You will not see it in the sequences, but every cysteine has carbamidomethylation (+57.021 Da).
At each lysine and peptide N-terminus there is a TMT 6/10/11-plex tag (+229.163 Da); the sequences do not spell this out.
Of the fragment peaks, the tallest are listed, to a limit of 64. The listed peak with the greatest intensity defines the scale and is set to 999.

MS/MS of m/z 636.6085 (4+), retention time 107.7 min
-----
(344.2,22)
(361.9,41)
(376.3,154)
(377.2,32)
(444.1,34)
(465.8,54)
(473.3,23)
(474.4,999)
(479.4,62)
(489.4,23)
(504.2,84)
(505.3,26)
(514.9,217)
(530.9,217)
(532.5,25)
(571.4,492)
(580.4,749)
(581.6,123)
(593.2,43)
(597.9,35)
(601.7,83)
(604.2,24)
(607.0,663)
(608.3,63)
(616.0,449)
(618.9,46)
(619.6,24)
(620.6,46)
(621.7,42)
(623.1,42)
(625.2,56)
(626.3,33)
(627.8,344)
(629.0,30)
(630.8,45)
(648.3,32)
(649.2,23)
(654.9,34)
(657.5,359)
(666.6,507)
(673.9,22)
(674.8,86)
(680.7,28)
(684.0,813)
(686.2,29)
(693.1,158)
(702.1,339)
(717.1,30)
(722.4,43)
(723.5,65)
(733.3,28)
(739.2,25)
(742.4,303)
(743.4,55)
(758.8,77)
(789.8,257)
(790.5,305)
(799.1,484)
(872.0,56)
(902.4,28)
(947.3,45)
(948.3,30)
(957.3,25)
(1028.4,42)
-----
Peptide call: EIADLGEALATAVIPQW(diox)QK
Confidence: 0.90
Modifications: dioxidation on W17
Elemental formula: C109[13C]8H189N25[15N]2O35
Calculated mass: 2542.4048 Da
Backbone bonds with an ion: 10 of 18
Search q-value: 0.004
Species: Mus musculus
Precursor neutral mass: 2542.405 Da
Fragment annotation:
y5^2+	474.4
b12-H2O^2+	684.0
y7^2+	580.4
b10^2+	607.0
y9^2+	666.6
b9^2+	571.4
b14^2+	799.1
y8^2+	616.0
b11^2+	657.5
y10^2+	702.1
b13^2+	742.4
b8^2+	514.9
y6^2+	530.9
b12^2+ or y10-H2O^2+	693.1
y1	376.3
y2	504.2
y3	722.4
y1 M+1	377.2
y2 M+1	505.3

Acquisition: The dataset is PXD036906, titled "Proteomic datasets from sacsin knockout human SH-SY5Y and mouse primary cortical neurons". The analysed material came from Mus musculus. The proteins underwent trypsin digestion. Peptide fragmentation: CID. Expect fragment mass errors of up to 0.5 m/z.